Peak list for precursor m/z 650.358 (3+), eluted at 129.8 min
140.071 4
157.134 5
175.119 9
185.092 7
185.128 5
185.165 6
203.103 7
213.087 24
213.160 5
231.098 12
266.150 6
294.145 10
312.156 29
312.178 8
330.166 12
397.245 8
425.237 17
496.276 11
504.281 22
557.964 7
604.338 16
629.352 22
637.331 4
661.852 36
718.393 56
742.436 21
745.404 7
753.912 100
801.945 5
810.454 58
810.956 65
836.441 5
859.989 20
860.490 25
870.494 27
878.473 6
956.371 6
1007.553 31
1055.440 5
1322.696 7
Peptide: ETVLAIDSIHQLGFIHR [confident]
Mods: none; Calculated mass: 1948.0530 Da; Source protein: Serine/threonine-protein kinase 38 (Stk38, Q91VJ4); Residues: 195-211; Protein's organism: Mus musculus; Measured neutral mass: 1948.052 Da; Peptide ends: one end was not made by the enzyme; Order not shown by the fragments: E1-T2, S8-I9, G13-I15
Assignments: y13++ at 753.912, y14++ M+1 at 810.956, y14++ at 810.454, y12++ at 718.393, y11++ at 661.852, y8 at 1007.553, b3-H2O at 312.156, y7 at 870.494, y15++ M+1 at 860.490, b2-H2O at 213.087, y8++ at 504.281, y5 at 629.352, y6 at 742.436, y15++ at 859.989, b4-H2O at 425.237, y10++ at 604.338, b2 at 231.098, b3 at 330.166, b5-H2O at 496.276, y1 at 175.119, y2 at 312.178, a2 at 203.103, y13-NH3++ at 745.404, y11 at 1322.696, internal-VL-CO at 185.165, internal-LA at 185.128, y14-NH3++ at 801.945, internal-LA-CO at 157.134, internal-VL at 213.160

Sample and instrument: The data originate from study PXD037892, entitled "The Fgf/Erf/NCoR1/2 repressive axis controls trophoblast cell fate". Source organism: Mus musculus. The sample: strain: TSGFP trophoblast stem cell line; material: trophoblast stem cells; genotype: Tbl1x-3xFlag overexpression; treatment: PD0325901; dose: 3 µM; extract: anti-FLAG co-immunoprecipitation of nuclear extract, on-bead digest; method: Orbitrap Fusion Lumos. Peptides were generated by digestion with trypsin. Peptide fragmentation: HCD.